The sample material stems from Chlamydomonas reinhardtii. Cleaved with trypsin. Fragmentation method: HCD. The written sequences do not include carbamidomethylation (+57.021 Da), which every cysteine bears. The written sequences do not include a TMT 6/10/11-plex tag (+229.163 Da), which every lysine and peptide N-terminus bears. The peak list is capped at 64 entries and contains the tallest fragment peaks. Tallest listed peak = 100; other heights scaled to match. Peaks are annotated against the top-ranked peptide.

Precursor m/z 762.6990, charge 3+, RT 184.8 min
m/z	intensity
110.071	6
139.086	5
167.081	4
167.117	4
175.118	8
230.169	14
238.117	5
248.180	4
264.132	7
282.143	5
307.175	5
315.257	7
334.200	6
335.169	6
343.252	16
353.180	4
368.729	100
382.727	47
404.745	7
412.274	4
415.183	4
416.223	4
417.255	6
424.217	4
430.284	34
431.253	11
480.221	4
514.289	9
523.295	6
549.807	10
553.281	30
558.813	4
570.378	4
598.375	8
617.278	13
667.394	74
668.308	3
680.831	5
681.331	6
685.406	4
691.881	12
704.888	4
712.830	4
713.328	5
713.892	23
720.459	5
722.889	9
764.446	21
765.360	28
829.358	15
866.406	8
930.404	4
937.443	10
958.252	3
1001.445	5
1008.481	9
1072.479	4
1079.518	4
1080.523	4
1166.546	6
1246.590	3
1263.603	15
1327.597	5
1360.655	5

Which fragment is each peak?
imm. H 110.071, y1 175.118, tag ion 230.169, int. PPS-H2O 264.132, int. PPS 282.143, a1 315.257, b1 343.252, int. PPSA 353.180, b2-H2O 412.274, y7 2+ 415.183, y4-CH4SO 416.223, int. PPSAA 424.217, b2 430.284, y4 480.221, y5-CH4SO 553.281, a4 570.378, b4 598.375, y5 617.278, b5-H3PO4 667.394, y6-CH4SO 668.308, y14-CH4SO 2+ 680.831, y14-CH4SO 2+ iso1 681.331, y14 2+ 712.830, y14 2+ iso1 713.328, b6-H3PO4 764.446, y7-CH4SO 765.360, y7 829.358, y8-CH4SO 866.406, y8 930.404, y9-CH4SO 937.443, y9 1001.445, y10-CH4SO 1008.481, y10 1072.479, y11-CH4SO 1079.518, y11-CH4SO iso1 1080.523, y12-CH4SO 1166.546, y13-CH4SO 1263.603, y13 1327.597, y14-CH4SO 1360.655

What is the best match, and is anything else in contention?
ISPAS(ph)PPPSAAATPDHSM(ox)AR (prob. 99%)

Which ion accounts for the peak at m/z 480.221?
Ion: y4. m/z: 480.221. Corresponds to the last 4 residues (SMAR), charge 1+.

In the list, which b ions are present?
b1, b2 and b4.

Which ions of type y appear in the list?
y1, y4, y5, y7, y8, y9, y10, y13 and y14.